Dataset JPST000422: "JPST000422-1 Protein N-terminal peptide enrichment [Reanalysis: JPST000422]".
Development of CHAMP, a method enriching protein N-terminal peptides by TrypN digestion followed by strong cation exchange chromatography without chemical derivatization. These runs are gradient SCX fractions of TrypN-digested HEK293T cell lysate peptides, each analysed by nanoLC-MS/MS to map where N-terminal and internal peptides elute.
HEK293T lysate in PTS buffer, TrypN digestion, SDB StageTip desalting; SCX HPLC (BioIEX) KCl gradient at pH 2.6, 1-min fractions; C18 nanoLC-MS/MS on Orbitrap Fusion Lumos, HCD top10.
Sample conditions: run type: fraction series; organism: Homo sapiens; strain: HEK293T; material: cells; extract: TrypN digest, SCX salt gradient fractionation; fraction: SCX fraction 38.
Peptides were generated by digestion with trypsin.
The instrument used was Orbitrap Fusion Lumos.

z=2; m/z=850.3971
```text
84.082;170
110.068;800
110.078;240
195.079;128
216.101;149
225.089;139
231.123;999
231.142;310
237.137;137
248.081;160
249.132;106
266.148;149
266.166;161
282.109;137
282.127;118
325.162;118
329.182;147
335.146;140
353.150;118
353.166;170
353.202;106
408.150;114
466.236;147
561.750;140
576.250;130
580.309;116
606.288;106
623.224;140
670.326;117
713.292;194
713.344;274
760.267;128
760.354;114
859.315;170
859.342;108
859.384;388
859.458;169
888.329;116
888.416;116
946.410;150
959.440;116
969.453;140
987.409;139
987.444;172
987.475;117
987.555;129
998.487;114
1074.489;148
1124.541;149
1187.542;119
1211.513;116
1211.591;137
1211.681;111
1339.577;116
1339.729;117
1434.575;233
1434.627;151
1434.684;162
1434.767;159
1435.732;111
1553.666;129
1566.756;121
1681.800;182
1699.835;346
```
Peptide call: KHGSYEDAVHSGALND
Assignment confidence: 0.99
Modifications: none
Error: +11.7 ppm
Cleavages seen: 9 of 15
Observed mass: 1698.780 Da
Specificity: one end was not made by the enzyme
Order not fixed by the main ion series: K1-H2, G3-E6, D7-A8, G12-A13
Assignments:
- 248.081: y2
- 576.250: y6
- 713.344: y7
- 998.487: y10
- 1434.627: y14
- 266.166: b2
- 888.416: b8
- 987.444: b9
- 1124.541: b10
- 1211.513: b11
- 606.288: b11++
- 1339.577: b13
- 670.326: b13++
- 1566.756: b15
- 1553.666: y15-H2O
- 249.132: b2-NH3
- 969.453: b9-H2O
- 1434.684: b14-H2O
- 1435.732: b14-NH3
- 216.101: internal-SGA
- 282.127: internal-HGS
- 329.182: internal-SGAL
- 353.166: internal-HSGA
- 408.150: internal-YED
- 84.082: immonium K-NH3